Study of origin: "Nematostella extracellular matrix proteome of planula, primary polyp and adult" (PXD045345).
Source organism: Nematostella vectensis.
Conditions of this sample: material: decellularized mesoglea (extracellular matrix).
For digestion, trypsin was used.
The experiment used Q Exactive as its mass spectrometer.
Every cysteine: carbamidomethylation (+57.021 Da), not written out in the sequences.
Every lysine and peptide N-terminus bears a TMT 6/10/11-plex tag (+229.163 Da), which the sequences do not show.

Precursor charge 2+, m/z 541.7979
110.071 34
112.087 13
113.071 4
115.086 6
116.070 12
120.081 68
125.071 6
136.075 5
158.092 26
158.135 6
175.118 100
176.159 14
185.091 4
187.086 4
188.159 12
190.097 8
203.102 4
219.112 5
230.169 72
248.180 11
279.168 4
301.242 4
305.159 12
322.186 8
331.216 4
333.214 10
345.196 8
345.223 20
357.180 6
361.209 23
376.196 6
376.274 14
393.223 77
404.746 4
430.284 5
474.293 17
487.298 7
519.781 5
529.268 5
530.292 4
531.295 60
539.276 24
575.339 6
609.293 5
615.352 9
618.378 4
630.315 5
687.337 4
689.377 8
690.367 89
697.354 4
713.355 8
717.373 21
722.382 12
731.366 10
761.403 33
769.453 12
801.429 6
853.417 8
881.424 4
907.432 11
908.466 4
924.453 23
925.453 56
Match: MLTDAFR
Probability: 99%
Modified residues: only the fixed ones
Molecular formula: C45[13C]4H80N11[15N]O13S
Calculated mass: 1081.5793 Da
Precursor error: +1.8 ppm
Matched intensity: 54%
Bond coverage: 6 of 6
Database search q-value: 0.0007
From protein: EF-hand domain-containing protein (NEMVEDRAFT_v1g99837, A7S0B4)
Protein positions: 135-141
Organism: Nematostella vectensis
Peak annotations:
110.071 34 (?)
112.087 13 (imm. R-NH3)
113.071 4 (?)
115.086 6 (?)
116.070 12 (?)
120.081 68 (imm. F)
125.071 6 (?)
136.075 5 (?)
158.092 26 (y1-NH3+)
158.135 6 (?)
175.118 100 (y1+)
176.159 14 (?)
185.091 4 (?)
187.086 4 (?)
188.159 12 (?)
190.097 8 (?)
203.102 4 (?)
219.112 5 (internal AF)
230.169 72 (intact tag)
248.180 11 (?)
279.168 4 (?)
301.242 4 (?)
305.159 12 (y2-NH3+)
322.186 8 (y2+)
331.216 4 (?)
333.214 10 (a1+)
345.196 8 (?)
345.223 20 (?)
357.180 6 (?)
361.209 23 (b1+)
376.196 6 (y3-NH3+)
376.274 14 (?)
393.223 77 (y3+)
404.746 4 (?)
430.284 5 (?)
474.293 17 (b2+)
487.298 7 (?)
519.781 5 (?)
529.268 5 (?)
530.292 4 (?)
531.295 60 (?)
539.276 24 (?)
575.339 6 (b3+)
609.293 5 (y5+)
615.352 9 (?)
618.378 4 (?)
630.315 5 (?)
687.337 4 (?)
689.377 8 (?)
690.367 89 (b4+)
697.354 4 (?)
713.355 8 (?)
717.373 21 (?)
722.382 12 (y6+)
731.366 10 (?)
761.403 33 (b5+)
769.453 12 (?)
801.429 6 (?)
853.417 8 (?)
881.424 4 (?)
907.432 11 (?)
908.466 4 (b6+)
924.453 23 (?)
925.453 56 (?)